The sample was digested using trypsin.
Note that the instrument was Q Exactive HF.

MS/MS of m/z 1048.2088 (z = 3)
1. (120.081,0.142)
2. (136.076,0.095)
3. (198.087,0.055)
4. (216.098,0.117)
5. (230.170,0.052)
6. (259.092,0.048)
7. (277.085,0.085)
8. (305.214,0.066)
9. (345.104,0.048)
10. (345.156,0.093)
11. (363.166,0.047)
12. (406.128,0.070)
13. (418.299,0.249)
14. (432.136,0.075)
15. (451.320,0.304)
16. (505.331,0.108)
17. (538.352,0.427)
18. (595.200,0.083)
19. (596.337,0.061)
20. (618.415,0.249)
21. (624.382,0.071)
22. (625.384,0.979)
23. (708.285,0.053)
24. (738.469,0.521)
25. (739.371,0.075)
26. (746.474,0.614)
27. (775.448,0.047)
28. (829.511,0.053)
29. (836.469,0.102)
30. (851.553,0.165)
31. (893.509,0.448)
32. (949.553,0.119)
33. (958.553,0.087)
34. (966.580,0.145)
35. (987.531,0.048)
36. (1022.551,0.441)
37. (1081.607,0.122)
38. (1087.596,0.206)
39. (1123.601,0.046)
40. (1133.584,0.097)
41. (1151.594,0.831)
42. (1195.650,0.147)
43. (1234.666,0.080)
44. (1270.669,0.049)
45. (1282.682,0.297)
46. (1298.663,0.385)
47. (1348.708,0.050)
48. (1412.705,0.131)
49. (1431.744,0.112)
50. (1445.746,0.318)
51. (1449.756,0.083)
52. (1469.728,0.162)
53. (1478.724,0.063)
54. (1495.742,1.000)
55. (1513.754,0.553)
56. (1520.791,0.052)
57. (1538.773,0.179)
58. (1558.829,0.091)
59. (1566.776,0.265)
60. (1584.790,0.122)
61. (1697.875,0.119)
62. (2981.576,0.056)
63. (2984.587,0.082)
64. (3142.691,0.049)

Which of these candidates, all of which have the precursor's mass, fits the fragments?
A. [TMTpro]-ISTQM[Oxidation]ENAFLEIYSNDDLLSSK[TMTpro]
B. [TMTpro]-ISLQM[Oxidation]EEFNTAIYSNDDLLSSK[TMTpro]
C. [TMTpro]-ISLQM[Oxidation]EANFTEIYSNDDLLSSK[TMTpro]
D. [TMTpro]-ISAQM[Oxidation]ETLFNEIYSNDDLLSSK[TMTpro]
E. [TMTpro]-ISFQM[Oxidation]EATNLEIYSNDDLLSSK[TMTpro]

B

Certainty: near certain, 99%
Peak annotations: 451.320: y1, 538.352: y2, 625.384: y3, 738.469: y4, 851.553: y5, 966.580: y6, 1081.607: y7, 1195.650: y8, 1282.682: y9, 1445.746: y10, 1558.829: y11, 418.299: b1, 505.331: b2, 618.415: b3, 746.474: b4, 893.509: b5, 1022.551: b6, 1151.594: b7, 1298.663: b8, 1412.705: b9, 1513.754: b10, 1584.790: b11, 1697.875: b12, 949.553: y6-NH3, 829.511: b5-CH4SO, 958.553: b6-CH4SO, 1087.596: b7-CH4SO, 1133.584: b7-H2O, 1234.666: b8-CH4SO, 1348.708: b9-CH4SO, 1449.756: b10-CH4SO, 1495.742: b10-H2O, 1520.791: b11-CH4SO, 1566.776: b11-H2O, 1123.601: a7, 1270.669: a8, 198.087: internal-NT-H2O, 216.098: internal-NT, 259.092: internal-EE, 277.085: internal-M[Oxidation]E, 345.104: internal-NDD, 345.156: internal-FNT-H2O, 363.166: internal-FNT, 406.128: internal-M[Oxidation]EE, 432.136: internal-SNDD, 120.081: imm. F, 136.076: imm. Y, 305.214: tag ion